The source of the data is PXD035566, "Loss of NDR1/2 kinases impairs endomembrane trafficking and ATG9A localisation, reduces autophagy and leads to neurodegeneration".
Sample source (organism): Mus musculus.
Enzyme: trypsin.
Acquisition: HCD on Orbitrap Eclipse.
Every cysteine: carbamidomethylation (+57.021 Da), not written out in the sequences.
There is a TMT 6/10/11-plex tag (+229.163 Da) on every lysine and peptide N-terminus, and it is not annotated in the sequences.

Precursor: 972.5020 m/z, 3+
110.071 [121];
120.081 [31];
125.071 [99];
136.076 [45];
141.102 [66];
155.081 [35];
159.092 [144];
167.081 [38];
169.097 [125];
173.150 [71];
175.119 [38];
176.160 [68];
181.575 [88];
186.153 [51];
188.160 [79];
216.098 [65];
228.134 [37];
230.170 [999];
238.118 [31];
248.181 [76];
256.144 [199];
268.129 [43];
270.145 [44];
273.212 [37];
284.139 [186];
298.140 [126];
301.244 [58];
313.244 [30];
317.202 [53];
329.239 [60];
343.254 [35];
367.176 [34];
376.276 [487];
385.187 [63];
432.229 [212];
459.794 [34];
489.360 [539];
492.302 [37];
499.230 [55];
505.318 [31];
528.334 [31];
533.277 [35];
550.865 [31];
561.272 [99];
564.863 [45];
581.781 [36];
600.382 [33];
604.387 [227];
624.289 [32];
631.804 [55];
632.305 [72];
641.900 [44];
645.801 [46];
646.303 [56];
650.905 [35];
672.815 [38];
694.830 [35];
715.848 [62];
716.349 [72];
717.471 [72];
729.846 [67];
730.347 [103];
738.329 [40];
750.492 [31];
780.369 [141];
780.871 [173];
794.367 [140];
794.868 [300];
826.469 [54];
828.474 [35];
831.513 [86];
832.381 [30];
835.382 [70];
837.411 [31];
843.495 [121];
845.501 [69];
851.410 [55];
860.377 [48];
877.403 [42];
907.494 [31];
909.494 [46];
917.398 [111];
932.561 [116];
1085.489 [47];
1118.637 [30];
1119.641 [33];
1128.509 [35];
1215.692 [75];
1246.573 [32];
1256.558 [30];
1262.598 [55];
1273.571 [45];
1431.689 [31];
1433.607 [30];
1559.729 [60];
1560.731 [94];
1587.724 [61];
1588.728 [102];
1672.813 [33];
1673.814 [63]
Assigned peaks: y(1) +K at 376.276, y(2) +L at 489.360, y(3) +D at 604.387, y(4) +I at 717.471, y(5) +N at 831.513, y(6) +T at 932.561, y(7) +W at 1118.637, y(8) +P at 1215.692, y(14)++ at 907.494, b(1) +S at 317.202, b(2) +D at 432.229, b(3) +E at 561.272, b(5) +CR at 877.403, b(10)++ at 645.801, b(12)++ +PA at 729.846, b(13) +E at 1587.724, b(13)++ at 794.367, b(5)-NH3 at 860.377, b(6)-NH3 at 917.398, b(8)-NH3 at 1085.489, b(10)-NH3 at 1273.571, a(3) at 533.277, a(13) at 1559.729, int(TPA) at 270.145, int(PAE) at 298.140, int(PWT-H2O) at 367.176, int(PWT) at 385.187, int(PWTN) at 499.230, imm(W) at 159.092, tag ion at 230.170, b(10)++ isotope at 646.303, b(12)++ isotope at 730.347, y(7) isotope at 1119.641, a(13) isotope at 1560.731, b(13) isotope at 1588.728
Match: SDECRGPASTPAELPWTNIDLK
P(correct): 99%
Modified residues: only the fixed ones
Molecular formula: C121[13C]8H205N31[15N]2O41S
Calculated mass: 2914.4901 Da
Intensity explained: 53%
Bonds covered: 16 of 21
Protein: Tectonin beta-propeller repeat-containing protein 1 (Tecpr1, Q80VP0)
Position in protein: 477-498
Organism: Mus musculus
Observed mass: 2914.484 Da
Residues the ladder does not order: C4-R5, G6-A8, S9-T10, P11-A12